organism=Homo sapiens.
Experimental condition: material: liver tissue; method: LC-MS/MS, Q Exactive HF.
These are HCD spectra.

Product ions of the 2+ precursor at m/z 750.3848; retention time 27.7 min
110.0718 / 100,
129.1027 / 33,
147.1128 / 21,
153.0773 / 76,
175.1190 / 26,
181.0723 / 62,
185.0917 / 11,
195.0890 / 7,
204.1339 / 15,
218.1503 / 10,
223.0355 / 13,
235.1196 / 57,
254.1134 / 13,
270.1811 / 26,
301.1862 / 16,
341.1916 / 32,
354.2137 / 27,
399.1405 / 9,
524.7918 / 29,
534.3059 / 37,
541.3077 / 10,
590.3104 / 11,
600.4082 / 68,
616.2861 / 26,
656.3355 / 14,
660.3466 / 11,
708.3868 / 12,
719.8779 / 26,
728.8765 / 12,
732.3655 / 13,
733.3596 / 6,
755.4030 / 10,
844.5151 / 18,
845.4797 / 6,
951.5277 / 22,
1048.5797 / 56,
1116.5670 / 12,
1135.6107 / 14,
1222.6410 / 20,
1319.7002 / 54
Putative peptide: [Carbamyl]-HPSSPPVVDTVHGK - 0.99
Modifications: carbamylation on the N-terminus; Molecular formula: C65H102N20O21; Theoretical neutral mass: 1498.7528 Da; Cleavages seen: 11 of 13; Protein match: Liver carboxylesterase 1 (CES1, P23141); Species: Homo sapiens; Order not shown by the fragments: P6-V7, T10-V11
Fragment assignments:
110.0718 / 100 Imm-H,
129.1027 / 33 y1-H2O,
147.1128 / 21 y1,
153.0773 / 76 a1,
175.1190 / 26 n/a,
181.0723 / 62 b1,
185.0917 / 11 internal PS,
195.0890 / 7 internal HG,
204.1339 / 15 y2,
218.1503 / 10 n/a,
223.0355 / 13 n/a,
235.1196 / 57 n/a,
254.1134 / 13 n/a,
270.1811 / 26 n/a,
301.1862 / 16 n/a,
341.1916 / 32 y3,
354.2137 / 27 n/a,
399.1405 / 9 n/a,
524.7918 / 29 y10++,
534.3059 / 37 n/a,
541.3077 / 10 y5,
590.3104 / 11 n/a,
600.4082 / 68 n/a,
616.2861 / 26 n/a,
656.3355 / 14 y6,
660.3466 / 11 y13++,
708.3868 / 12 n/a,
719.8779 / 26 n/a,
728.8765 / 12 n/a,
732.3655 / 13 n/a,
733.3596 / 6 n/a,
755.4030 / 10 y7,
844.5151 / 18 n/a,
845.4797 / 6 n/a,
951.5277 / 22 y9,
1048.5797 / 56 y10,
1116.5670 / 12 n/a,
1135.6107 / 14 y11,
1222.6410 / 20 y12,
1319.7002 / 54 y13